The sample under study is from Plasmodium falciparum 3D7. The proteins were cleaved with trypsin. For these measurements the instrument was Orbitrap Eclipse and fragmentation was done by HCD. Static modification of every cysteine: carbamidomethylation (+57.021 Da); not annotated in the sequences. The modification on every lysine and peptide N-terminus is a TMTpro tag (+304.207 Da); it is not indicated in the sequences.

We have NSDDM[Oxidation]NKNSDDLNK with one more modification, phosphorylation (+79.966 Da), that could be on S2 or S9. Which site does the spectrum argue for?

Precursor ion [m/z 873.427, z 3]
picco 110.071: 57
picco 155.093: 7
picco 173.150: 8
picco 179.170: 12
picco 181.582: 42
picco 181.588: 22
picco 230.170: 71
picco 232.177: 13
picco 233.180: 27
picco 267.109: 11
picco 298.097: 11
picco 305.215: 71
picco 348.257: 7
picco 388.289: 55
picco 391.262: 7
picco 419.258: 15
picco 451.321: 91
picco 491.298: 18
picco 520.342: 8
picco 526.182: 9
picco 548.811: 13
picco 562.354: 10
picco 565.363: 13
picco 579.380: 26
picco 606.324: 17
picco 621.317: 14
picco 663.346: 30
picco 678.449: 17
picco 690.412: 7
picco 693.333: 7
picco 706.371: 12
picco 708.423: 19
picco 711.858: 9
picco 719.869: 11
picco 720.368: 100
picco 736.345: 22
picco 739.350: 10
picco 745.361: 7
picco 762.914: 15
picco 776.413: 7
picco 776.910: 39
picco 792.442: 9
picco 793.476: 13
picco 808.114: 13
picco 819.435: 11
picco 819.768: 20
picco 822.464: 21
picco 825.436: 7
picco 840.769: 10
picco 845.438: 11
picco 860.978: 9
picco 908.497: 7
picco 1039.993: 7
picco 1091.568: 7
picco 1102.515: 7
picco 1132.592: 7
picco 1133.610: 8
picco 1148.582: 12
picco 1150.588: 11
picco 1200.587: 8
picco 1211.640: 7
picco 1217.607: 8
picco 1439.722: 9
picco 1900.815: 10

Modification site S9, peptide NSDDM[Oxidation]NKNS[Phospho]DDLNK. Judged by b(3) at 621.317 and b(4) at 736.345, the fit is to S9 and not to S2.

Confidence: firm, 99%
Peak annotations:
305.22 tag ion
391.26 a(1)
419.26 b(1)
451.32 y(1)
565.36 y(2)
621.32 b(3)
678.45 y(3)
736.35 b(4)
793.48 y(4)
840.77 precursor-98^3
908.50 y(5)
1091.57 y(7)-98